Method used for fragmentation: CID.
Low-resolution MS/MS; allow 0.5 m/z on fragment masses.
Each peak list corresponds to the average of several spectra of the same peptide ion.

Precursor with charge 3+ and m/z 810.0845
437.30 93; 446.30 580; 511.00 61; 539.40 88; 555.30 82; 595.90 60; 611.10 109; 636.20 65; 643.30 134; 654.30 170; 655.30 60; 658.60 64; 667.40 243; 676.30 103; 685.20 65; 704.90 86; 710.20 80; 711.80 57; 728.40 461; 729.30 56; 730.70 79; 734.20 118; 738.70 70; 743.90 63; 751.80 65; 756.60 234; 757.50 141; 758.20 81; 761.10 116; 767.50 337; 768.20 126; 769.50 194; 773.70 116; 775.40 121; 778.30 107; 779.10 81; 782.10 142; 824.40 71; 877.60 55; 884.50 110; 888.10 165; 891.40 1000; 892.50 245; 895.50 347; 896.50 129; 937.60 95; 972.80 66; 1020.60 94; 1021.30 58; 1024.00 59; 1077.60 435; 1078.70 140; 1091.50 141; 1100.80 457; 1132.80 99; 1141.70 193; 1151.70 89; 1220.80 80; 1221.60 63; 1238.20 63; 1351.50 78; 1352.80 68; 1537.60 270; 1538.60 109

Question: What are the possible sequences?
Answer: VEPGTAVGAIGAQSIGEPGTQM[+15.9949]TLK
P(correct): 99%

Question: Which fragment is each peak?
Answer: 891.40 (y8); 446.30 (y8^2+); 1020.60 (y9 +E); 511.00 (y9^2+); 1077.60 (y10 +G); 539.40 (y10^2+); 595.90 (y11^2+ +I); 738.70 (y14^2+ +AQS); 767.50 (y15^2+ +G); 824.40 (y16^2+ +I); 937.60 (y19^2+ +VGA); 972.80 (y20^2+ +A); 1024.00 (y21^2+ +T); 1100.80 (y23^2+ +PG); 555.30 (b6); 654.30 (b7 +V); 895.50 (b10 +GAI); 1151.70 (b13 +GAQ); 1351.50 (b15 +SI); 676.30 (b15^2+); 704.90 (b16^2+ +G); 1537.60 (b17 +E); 769.50 (b17^2+); 1141.70 (b24^2+); 1091.50 (y23-H2O^2+); 667.40 (b15-H2O^2+); 1132.80 (b24-H2O^2+); 888.10 (y18^2+ or b20-H2O^2+); 655.30 (b7 M+1); 892.50 (y8 M+1); 896.50 (b10 M+1); 1078.70 (y10 M+1); 1538.60 (b17 M+1)

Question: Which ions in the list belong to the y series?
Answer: y8, y9, y10, y11, y14, y15, y16, y19, y20, y21 and y23.